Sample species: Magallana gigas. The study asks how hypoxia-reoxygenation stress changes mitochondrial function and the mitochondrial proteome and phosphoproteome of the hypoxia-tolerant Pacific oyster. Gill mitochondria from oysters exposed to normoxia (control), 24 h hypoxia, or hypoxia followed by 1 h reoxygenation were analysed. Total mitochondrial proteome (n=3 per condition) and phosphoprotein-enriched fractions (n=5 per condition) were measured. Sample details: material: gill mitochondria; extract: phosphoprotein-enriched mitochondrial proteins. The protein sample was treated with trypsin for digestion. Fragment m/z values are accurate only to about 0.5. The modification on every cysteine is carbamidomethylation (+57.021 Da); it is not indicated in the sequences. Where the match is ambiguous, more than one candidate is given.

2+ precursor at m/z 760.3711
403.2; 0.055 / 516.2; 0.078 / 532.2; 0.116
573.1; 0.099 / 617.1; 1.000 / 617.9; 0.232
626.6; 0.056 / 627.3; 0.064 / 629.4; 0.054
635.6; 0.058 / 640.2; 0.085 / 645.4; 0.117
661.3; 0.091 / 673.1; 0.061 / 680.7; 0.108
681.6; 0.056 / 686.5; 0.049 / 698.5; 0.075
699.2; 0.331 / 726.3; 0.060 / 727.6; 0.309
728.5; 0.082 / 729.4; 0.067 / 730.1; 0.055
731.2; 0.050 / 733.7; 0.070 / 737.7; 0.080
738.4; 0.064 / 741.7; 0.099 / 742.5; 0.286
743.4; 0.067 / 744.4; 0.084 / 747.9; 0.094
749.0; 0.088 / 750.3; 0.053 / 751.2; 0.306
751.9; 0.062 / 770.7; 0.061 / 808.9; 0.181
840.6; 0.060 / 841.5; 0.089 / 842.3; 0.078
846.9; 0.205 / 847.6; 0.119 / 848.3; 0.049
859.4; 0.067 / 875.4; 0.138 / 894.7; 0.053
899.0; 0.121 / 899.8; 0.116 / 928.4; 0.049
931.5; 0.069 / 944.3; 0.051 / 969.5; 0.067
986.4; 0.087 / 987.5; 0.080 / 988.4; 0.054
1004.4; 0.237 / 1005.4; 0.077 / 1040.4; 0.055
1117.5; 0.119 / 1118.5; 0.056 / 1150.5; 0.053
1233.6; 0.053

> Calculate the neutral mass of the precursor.
Using (m/z − 1.00728) × 2, the mass is 1518.728 Da.

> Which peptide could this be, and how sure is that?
{"MEAAIELTEEQQK": 0.99}

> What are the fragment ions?
b5 = 516.2 | y4 = 532.2 | b6-H2O = 627.3 | b6 = 645.4 | y5 = 661.3 | y6-H2O = 744.4 | precursor-H2O++ = 751.2 | b8-H2O = 841.5 | b8 = 859.4 | y7 = 875.4 | y8-H2O = 986.4 | b9 = 988.4 | y8 = 1004.4 | y8 13C = 1005.4 | b10 or y9 = 1117.5